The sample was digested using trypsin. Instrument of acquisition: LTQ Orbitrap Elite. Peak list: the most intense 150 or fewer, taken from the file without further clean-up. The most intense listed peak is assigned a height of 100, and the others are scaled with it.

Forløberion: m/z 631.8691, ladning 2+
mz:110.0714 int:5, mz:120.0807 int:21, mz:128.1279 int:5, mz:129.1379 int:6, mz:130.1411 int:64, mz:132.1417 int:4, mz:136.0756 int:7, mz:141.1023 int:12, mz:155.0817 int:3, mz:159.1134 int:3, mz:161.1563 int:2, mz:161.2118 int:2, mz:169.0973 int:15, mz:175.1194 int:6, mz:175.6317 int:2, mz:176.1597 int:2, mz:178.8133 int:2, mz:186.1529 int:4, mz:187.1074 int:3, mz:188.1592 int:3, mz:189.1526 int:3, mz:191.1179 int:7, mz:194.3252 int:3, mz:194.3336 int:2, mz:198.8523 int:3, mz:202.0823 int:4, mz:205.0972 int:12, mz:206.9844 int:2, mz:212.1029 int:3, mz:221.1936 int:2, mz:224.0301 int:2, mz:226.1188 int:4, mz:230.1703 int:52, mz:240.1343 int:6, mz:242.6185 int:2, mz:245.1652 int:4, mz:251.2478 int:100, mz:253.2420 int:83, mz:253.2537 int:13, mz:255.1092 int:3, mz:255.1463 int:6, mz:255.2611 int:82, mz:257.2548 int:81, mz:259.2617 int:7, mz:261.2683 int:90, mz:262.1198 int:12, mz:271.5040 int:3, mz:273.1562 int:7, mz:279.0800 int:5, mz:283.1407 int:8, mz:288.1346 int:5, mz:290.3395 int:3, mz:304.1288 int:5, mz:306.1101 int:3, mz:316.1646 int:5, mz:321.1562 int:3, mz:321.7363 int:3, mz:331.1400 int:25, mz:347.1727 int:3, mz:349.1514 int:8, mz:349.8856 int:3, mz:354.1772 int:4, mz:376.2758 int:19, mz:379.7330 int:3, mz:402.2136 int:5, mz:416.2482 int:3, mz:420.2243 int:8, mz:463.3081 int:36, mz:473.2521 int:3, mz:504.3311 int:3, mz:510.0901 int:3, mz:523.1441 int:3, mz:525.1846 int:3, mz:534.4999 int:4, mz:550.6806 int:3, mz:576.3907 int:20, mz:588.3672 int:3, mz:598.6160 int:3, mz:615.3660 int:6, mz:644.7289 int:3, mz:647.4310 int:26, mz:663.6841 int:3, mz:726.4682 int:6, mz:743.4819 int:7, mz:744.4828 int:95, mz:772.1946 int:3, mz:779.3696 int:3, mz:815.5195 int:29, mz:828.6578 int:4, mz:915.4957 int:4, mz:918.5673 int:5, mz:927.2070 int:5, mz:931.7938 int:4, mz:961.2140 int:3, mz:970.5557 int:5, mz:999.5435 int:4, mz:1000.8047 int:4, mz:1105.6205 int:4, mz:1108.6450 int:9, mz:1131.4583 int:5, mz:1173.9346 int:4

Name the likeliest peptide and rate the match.
FGGSVAPALSK(+229.16)
Reliability: 0.99
Also possible: none

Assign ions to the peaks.
120.0807: imm F
128.1279: reporter
129.1379: reporter
130.1411: reporter
202.0823: internal GGS
205.0972: b2
230.1703: cleaved tag
240.1343: internal APA
262.1198: b3
321.1562: a4
331.1400: b4-18
349.1514: b4
376.2758: y1
463.3081: y2
576.3907: y3
647.4310: y4
726.4682: y5-18
744.4828: y5
815.5195: y6

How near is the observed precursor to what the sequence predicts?
Calculated m/z: 631.8689; error: +0.3 ppm.

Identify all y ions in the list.
y1, y2, y3, y4, y5 and y6.

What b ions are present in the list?
b2, b3 and b4.

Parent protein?
SAP domain-containing ribonucleoprotein (MGAL_10B071149, A0A8B6HJ30), residues 192 to 202.